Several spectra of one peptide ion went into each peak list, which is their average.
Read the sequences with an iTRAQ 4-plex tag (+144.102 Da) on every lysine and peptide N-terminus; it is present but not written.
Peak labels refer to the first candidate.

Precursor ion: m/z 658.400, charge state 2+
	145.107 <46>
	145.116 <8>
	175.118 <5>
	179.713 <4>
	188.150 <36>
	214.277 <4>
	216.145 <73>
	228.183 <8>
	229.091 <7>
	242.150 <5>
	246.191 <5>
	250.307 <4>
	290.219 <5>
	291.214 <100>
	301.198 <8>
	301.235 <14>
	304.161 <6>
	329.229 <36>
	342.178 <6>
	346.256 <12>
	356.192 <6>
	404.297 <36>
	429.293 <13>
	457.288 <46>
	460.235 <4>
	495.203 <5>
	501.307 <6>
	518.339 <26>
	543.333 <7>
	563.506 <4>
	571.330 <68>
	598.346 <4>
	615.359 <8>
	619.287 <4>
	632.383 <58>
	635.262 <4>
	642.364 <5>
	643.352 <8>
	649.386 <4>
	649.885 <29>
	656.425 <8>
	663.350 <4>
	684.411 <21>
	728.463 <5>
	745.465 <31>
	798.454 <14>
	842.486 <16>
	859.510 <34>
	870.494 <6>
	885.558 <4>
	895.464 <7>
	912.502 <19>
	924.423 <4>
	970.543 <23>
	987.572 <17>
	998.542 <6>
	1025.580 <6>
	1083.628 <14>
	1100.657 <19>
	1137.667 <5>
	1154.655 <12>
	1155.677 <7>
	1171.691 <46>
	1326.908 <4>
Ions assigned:
| m/z | ion |
|---|---|
| 291.21 | y1 |
| 404.30 | y2 |
| 518.34 | y3 |
| 632.38 | y4 |
| 745.47 | y5 |
| 859.51 | y6 |
| 987.57 | y7 |
| 1100.66 | y8 |
| 216.15 | b1 |
| 329.23 | b2 |
| 457.29 | b3 |
| 571.33 | b4 |
| 684.41 | b5 |
| 798.45 | b6 |
| 912.50 | b7 |
| 1025.58 | b8 |
| 501.31 | y3-NH3 |
| 615.36 | y4-NH3 |
| 842.49 | y6-NH3 |
| 970.54 | y7-NH3 |
| 1083.63 | y8-NH3 |
| 895.46 | b7-NH3 |
| 188.15 | a1 |
| 301.24 | a2 |
| 429.29 | a3 |
| 543.33 | a4 |
| 656.43 | a5 |
| 649.39 | prec-H2O²⁺ |
| 649.89 | prec-NH3²⁺ |
| 229.09 | NN internal |
| 242.15 | LQ internal |
| 342.18 | NIN internal |
| 356.19 | LQN internal |
| 145.11 | cleaved tag |
Candidate: ALQNINNIK
Match confidence: 0.99
Also possible: none close
Calculated monoisotopic mass: 1314.7863 Da; Share of listed intensity explained: 80%; Cleavages seen: 8 of 8; Order taken from the database: none

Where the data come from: Sample from Plasmodium falciparum. Precursors were fragmented using HCD.